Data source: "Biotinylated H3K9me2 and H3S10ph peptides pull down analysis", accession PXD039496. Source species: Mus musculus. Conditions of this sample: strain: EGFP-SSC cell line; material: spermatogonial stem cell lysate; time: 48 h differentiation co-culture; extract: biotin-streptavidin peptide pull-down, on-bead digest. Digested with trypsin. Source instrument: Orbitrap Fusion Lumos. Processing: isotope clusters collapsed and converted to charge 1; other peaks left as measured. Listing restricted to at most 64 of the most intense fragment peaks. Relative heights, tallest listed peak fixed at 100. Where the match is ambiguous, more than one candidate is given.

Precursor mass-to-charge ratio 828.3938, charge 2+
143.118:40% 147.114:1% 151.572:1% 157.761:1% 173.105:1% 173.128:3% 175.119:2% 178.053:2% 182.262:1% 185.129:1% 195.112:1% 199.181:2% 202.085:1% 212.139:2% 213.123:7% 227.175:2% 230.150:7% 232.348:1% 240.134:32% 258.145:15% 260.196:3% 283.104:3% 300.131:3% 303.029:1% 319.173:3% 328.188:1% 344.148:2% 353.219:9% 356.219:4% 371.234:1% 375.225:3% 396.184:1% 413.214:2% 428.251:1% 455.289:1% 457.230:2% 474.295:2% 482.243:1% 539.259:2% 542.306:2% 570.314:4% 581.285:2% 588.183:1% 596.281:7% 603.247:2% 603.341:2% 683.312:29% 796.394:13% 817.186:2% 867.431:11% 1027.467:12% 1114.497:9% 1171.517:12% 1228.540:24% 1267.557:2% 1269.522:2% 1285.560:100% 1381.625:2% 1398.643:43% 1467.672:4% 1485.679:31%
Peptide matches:
1. [+57.0215]-ISIGGGSC[+57.0215]AISGGYGSR (confidence 80%)
Precursor neutral mass: 1654.773 Da
Matched peaks:
a1 143.118
y1 175.119
int AI 185.129
a2 230.150
b2-H2O 240.134
b2 258.145
y3 319.173
b3-H2O 353.219
b3 371.234
b4 428.251
y5 539.259
y6 596.281
y7 683.312
y8 796.394
y9 867.431
y10 1027.467
y11 1114.497
y12 1171.517
y13 1228.540
y14-H2O 1267.557
y14 1285.560
y15-NH3 1381.625
y15 1398.643
y16-H2O 1467.672
y16 1485.679